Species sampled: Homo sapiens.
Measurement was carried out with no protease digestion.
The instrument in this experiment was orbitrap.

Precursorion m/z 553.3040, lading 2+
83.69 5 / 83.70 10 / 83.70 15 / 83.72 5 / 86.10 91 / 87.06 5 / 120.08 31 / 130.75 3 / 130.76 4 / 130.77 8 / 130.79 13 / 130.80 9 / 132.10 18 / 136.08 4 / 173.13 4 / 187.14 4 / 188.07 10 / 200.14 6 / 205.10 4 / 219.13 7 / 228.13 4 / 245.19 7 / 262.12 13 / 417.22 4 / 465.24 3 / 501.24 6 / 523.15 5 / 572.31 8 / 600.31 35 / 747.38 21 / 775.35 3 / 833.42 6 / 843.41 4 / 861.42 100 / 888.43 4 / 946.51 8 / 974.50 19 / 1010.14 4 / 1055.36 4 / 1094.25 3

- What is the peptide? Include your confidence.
  ERSQVFNIL
Conf.: secure

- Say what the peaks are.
  861.42 b7 | 86.10 Imm-L/I | 600.31 b5 | 120.08 Imm-F | 747.38 b6 | 974.50 b8 | 132.10 y1 | 262.12 FN internal | 946.51 a8 | 572.31 a5 | 245.19 y2 | 200.14 QV-28 internal | 833.42 a7 | 501.24 b4 | 87.06 Imm-N | 228.13 QV internal | 843.41 b7-18

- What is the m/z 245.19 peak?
  The ion y2 gives the peak at m/z 245.19; it corresponds to the last 2 residues (IL), charge 1+.

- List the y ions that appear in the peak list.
  y1 and y2.